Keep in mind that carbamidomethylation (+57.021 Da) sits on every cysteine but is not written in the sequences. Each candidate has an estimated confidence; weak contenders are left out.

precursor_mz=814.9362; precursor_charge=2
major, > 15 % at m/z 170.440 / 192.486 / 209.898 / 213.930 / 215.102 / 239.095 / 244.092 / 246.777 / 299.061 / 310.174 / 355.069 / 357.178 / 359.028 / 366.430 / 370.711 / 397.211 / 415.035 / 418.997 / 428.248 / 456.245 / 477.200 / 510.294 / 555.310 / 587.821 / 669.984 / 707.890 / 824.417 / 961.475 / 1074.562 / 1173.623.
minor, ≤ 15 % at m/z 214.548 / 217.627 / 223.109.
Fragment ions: b2 at 215.102, internal-DAG at 244.092, y2 at 310.174, internal-DAGL at 357.178, y3 at 397.211, a5 at 428.248, b5 at 456.245, y4 at 510.294, b6 at 555.310, y13++ at 707.890, y7 at 824.417, y8 at 961.475, y9 at 1074.562, y10 at 1173.623
Proposed peptides:
1. VDAGLVIHEGQLSYK	99%
Mass error: +0.5 ppm
Matched intensity: 55%
Bond coverage: 8 of 14
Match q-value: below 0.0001
Protein match: 1,4-dihydroxy-6-naphtoate synthase (mqnD, O66654)
Protein positions: 138-152
Organism: Aquifex aeolicus
Neutral mass: 1627.858 Da

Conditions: Organism of origin: Aquifex aeolicus. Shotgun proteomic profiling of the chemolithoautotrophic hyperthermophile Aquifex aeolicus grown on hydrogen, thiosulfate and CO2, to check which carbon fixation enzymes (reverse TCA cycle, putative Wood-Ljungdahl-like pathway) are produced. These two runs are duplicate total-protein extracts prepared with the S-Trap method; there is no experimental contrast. The sample: strain: VF5; material: cells; medium: SME mineral medium with H2/CO2 and thiosulfate; time: late exponential phase; extract: soluble fraction. Proteolysis was carried out with trypsin. The instrument was Q Exactive, and the fragmentation method was HCD.